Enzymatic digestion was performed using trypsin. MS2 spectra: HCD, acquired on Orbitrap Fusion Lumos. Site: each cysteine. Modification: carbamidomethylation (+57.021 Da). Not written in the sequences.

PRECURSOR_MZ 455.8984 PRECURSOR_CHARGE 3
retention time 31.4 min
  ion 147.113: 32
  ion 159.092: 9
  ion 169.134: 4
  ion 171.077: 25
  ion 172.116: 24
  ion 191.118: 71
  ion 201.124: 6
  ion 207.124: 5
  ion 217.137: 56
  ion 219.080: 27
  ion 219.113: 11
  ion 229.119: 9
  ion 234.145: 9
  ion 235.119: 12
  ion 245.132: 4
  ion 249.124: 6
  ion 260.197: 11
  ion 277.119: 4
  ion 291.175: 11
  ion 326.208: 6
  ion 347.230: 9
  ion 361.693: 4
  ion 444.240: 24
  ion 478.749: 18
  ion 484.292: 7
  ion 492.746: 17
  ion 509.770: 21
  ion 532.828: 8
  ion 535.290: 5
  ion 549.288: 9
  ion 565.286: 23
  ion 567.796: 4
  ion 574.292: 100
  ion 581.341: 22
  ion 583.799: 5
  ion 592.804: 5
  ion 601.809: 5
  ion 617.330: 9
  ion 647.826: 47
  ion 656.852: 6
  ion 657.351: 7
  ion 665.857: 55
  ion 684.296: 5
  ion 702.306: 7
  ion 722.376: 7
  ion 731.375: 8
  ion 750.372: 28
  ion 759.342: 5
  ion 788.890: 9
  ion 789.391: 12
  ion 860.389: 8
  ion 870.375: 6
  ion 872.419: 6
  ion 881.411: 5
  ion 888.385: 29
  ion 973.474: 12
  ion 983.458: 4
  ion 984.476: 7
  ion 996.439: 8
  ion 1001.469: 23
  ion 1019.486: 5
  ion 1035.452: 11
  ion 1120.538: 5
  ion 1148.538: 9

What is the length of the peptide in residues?
The peptide has 11 residues.

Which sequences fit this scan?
{"AFEEERASWLK": "99%"}

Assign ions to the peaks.
574.29: y9^2; 191.12: a2; 647.83: y10^2; 147.11: y1; 565.29: y9-H2O^2; 509.77: y8^2; 260.20: y2; 219.11: b2; 159.09: Imm-W

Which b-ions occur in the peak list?
b2.